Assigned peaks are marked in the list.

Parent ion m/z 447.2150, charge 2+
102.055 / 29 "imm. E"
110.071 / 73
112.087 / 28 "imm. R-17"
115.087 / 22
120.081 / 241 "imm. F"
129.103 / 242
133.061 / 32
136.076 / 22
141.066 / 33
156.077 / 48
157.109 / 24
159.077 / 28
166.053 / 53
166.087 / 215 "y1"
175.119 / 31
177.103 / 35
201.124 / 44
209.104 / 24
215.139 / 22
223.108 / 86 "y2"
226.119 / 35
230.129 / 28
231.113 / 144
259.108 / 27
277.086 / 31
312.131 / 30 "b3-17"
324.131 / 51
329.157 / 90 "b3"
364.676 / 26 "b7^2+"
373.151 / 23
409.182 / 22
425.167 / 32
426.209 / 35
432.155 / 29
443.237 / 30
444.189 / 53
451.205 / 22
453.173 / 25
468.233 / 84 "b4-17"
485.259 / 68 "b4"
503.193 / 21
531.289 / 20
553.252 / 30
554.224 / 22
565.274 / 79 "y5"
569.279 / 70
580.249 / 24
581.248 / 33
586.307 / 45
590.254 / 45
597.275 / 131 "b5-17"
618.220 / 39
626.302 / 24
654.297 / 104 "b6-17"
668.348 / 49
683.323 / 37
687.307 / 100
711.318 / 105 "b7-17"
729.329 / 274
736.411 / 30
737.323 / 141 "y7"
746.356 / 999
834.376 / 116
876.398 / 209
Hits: {"RGDREGGF": 0.99}
Modified residues: none
Precursor error: +0.4 ppm
Explained intensity: 29%
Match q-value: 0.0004
From protein: Nucleolin homolog 1 (nucl-1, O45181)
Residues: 70-77
Protein's organism: Caenorhabditis elegans
Order not shown by the fragments: G2-D3, E5-G6

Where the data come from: Organism of origin: Caenorhabditis elegans. Experimental condition: strain: syp-4::ha(ie29); gfp::cosa-1(meIs8); genotype: HA-tagged SYP-4, GFP-tagged COSA-1; material: meiotic nuclei from germline; time: young adult (48 hours after L1); medium: peptone-enriched nematode growth medium with E. coli OP50; treatment: bait: anti-HA antibody (SYP-4::HA); extract: anti-HA immunoprecipitation, in-gel digestion. Protease for the digest: chymotrypsin.